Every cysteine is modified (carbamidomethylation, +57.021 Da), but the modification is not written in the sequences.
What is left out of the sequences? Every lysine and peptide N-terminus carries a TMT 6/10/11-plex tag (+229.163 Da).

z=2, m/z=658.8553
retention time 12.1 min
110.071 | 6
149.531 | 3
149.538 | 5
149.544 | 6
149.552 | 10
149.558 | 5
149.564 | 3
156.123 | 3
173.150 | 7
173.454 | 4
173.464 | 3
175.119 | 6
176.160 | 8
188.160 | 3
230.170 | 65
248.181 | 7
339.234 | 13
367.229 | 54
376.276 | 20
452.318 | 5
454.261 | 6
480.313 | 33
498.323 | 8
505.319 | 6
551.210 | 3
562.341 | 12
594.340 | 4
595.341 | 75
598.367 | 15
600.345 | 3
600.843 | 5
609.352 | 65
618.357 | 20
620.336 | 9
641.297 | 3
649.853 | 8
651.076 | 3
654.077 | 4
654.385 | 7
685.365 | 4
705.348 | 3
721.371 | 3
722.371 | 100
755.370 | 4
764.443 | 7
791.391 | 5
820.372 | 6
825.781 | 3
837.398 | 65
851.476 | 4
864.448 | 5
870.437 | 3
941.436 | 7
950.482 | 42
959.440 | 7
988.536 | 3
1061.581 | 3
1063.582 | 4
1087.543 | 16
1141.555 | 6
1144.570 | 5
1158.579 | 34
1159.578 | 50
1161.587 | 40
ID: HLDDACK (moderate, 75%); alternatively another sequence or form (very weak, 25%)
Observed mass: 1315.696 Da
Ions assigned: 376.276 y1+ | 722.371 y4+ | 837.398 y5+ | 950.482 y6+ | 367.229 b1+ | 480.313 b2+ | 595.341 b3+ | 941.436 b6+ | 705.348 y4-NH3+ | 820.372 y5-NH3+ | 339.234 a1+ | 452.318 a2+ | 649.853 precursor-H2O++ | 110.071 H immonium | 230.170 whole tag

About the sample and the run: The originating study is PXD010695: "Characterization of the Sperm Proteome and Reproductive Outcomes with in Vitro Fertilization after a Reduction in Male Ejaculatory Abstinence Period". Taxon: Homo sapiens. Conditions of this sample: material: sperm from semen; clinical group: normal. The enzyme used for digestion was trypsin. Instrument: Orbitrap Fusion, HCD.